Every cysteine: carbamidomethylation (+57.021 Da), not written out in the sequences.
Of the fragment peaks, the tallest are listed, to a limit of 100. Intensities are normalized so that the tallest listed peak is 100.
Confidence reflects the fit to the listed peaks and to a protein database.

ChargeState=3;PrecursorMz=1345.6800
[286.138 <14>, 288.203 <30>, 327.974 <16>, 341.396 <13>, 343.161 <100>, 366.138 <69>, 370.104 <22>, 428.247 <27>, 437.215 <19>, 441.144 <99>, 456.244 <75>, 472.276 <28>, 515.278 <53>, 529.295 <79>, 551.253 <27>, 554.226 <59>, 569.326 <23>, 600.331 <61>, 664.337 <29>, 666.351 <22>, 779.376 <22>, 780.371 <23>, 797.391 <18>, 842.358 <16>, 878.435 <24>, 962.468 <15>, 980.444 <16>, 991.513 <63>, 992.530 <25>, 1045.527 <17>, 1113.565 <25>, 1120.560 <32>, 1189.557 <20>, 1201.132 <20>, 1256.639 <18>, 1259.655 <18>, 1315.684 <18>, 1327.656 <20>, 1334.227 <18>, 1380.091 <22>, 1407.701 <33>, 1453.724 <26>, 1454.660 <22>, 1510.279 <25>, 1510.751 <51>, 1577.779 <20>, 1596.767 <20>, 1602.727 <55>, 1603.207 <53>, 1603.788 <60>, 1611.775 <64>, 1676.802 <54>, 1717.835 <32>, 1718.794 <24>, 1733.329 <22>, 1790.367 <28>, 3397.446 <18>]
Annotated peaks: int DVA = 286.14 | b4 = 343.16 | a5 = 428.25 | b5 = 456.24 | y4 = 472.28 | y5 = 529.30 | b6 = 569.33 | y6 = 600.33 | b7-NH3 = 666.35 | y9 = 991.51 | y13 = 1407.70 | y27++ = 1453.72 | y28++ = 1510.28 | b32++ = 1717.84 | y32++ = 1733.33
First choice: GDVALLNCTAIVNTSNESLTDKNPVSESIFMLAGPDLK at M+1 [outside chance]; else GDVALLNCTAIVN(+0.98)TSNESLTDKNPVSESIFMLAGPDLK [outside chance]; else GDVALLNCTAIVNTSN(+0.98)ESLTDKNPVSESIFMLAGPDLK [outside chance]; else GDVALLNCTAIVNTSNESLTDKN(+0.98)PVSESIFMLAGPDLK [outside chance]
From protein: Ganglioside-induced differentiation-associated protein 2 (GDAP2, Q9NXN4)
Organism: Homo sapiens
Observed mass: 4034.018 Da (M+1 peak)

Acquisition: Organism(s): Homo sapiens. Sample conditions: strain: OVISE; material: cultured cells; genotype: ARID1A mutant with tet-inducible wild-type ARID1A; treatment: vehicle (DMSO); time: 96 h; medium: RPMI 1640 with 10% fetal calf serum. Proteins were cut into peptides with trypsin. Fragment ions were generated by HCD.